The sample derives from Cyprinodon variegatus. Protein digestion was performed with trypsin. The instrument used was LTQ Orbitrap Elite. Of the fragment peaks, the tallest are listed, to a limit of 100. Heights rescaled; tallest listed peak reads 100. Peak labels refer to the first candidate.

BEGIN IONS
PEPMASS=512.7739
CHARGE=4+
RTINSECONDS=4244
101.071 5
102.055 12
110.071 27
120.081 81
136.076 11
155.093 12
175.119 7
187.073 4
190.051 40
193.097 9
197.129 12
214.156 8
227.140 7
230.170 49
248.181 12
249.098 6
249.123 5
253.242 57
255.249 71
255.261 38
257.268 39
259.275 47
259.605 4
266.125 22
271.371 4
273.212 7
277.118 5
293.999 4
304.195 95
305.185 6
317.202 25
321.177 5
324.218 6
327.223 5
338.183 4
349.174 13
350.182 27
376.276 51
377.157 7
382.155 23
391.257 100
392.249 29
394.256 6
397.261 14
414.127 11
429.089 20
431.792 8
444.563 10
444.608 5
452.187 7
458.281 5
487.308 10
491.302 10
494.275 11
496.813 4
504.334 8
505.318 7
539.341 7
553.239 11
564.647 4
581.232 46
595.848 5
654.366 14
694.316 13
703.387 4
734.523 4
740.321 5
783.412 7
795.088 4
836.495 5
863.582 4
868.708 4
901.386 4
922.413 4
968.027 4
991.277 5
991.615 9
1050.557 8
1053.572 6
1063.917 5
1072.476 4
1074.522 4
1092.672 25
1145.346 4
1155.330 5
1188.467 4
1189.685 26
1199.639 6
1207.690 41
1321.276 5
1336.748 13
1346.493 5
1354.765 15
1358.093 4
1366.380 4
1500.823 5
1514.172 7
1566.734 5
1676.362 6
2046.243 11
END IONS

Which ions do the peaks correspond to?
- y1 +K[TMT6plex], 376.276
- y2 +E, 505.318
- y3 2+ +K[TMT6plex], 431.792
- y4 +E, 991.615
- y5 +T, 1092.672
- y6 +D, 1207.690
- y7 +F, 1354.765
- b2 +HQ, 266.125
- b4 +EG, 452.187
- b5 +E, 581.232
- b6 +I, 694.316
- y2-H2O, 487.308
- y6-H2O, 1189.685
- y7-H2O, 1336.748
- b2-NH3, 249.098
- b3-H2O, 377.157
- a5, 553.239
- int(DTEK[TMT6plex]), 703.387
- Q immonium, 101.071
- E immonium, 102.055
- H immonium, 110.071
- F immonium, 120.081
- cleaved tag, 230.170

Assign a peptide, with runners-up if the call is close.
HQEGEIFDTEK[TMT6plex]EK[TMT6plex]
Assignment confidence: high
Alternative assignments: none found